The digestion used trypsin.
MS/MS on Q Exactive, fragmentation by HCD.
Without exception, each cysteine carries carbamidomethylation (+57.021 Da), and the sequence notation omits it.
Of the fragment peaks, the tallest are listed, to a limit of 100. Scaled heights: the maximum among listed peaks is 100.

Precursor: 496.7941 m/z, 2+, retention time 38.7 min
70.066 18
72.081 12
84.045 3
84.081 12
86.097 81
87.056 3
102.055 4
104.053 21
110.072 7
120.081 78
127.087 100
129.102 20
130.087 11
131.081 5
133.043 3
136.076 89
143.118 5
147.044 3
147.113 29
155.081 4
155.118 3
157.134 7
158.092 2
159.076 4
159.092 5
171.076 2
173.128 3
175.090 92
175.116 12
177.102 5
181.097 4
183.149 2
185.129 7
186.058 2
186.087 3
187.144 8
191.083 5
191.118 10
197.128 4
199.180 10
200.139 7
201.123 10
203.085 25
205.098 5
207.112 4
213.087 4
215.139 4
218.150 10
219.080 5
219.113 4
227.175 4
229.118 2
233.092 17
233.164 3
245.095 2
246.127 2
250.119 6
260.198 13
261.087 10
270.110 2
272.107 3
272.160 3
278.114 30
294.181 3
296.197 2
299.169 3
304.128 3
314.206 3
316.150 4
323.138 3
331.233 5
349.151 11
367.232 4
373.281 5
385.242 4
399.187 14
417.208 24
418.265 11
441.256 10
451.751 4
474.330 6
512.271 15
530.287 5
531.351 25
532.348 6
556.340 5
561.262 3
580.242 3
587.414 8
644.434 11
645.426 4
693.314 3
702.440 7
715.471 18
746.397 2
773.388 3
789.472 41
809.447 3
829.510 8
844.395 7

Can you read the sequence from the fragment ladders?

The precursor appears at m/z 496.7941 with charge 2+; its neutral mass is 991.574 Da.

The y ions, taken from the C-terminus, build up from water plus a proton (19.018):
y1 147.113: +128.095 = K
y2 218.150: +71.037 = A
y3 331.233: +113.083 = L/I
y4 418.265: +87.032 = S
y5 531.351: +113.086 = L/I
y6 644.434: +113.083 = L/I
y7 715.471: +71.037 = A
y8 829.510: +114.039 = N
What is left from the last y ion to MH+: 163.07 = Y

b series, reading in from the N-terminus, initial value a proton (1.007):
b2 278.114: +277.107 = a gap that may be N + Y (this step gives no order)
b3 349.151: +71.037 = A

The assignment is YNAILSLAK, and calculation gives its mass as 991.570 Da. Telling L from I takes more than these masses.

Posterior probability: 99%
Peak labels: [(136.076, "imm. Y"), (86.097, "imm. L/I"), (278.114, "b2"), (147.113, "y1"), (531.351, "y5"), (129.102, "y1-H2O"), (715.471, "y7"), (84.081, "imm. K-NH3"), (130.087, "y1-NH3"), (418.265, "y4"), (349.151, "b3"), (644.434, "y6"), (201.123, "y2-NH3"), (261.087, "b2-NH3"), (218.150, "y2"), (829.510, "y8"), (200.139, "y2-H2O"), (250.119, "a2"), (331.233, "y3"), (385.242, "internal AILS"), (314.206, "y3-NH3"), (299.169, "internal NAI"), (272.160, "internal SLA"), (87.056, "imm. N")]
Probable co-eluting peptide: AMSDLTIIK/2 at m/z 496.28, with b2 203.085, y2 260.198, y3 373.281, y4 474.330, y5 587.414, y6 702.440, y7 789.472